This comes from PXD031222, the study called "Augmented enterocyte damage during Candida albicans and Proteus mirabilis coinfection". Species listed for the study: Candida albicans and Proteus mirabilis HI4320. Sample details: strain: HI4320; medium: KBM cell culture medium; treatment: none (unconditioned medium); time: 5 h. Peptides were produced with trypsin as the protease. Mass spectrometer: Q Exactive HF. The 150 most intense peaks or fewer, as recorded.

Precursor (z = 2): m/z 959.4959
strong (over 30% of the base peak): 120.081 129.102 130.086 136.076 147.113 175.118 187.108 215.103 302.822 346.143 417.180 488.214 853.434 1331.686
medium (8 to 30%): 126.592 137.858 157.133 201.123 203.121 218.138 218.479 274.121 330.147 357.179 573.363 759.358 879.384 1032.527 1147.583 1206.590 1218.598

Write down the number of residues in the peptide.
Its length is 18 residues.

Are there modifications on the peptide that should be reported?
No reportable modification.

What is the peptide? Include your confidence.
DVMAAVLADKTDDIEALK [0.99]

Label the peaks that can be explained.
417.180,b4
488.214,b5
346.143,b3
215.103,b2
187.108,a2
130.086,y1-NH3
147.113,y1
129.102,y1-H2O
1147.583,y10
274.121,internal-MAA
573.363,y5

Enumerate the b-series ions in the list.
b2, b3, b4 and b5.

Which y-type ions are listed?
y1, y5 and y10.

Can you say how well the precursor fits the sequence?
Calculated m/z 959.4955 implies an error of +0.4 ppm.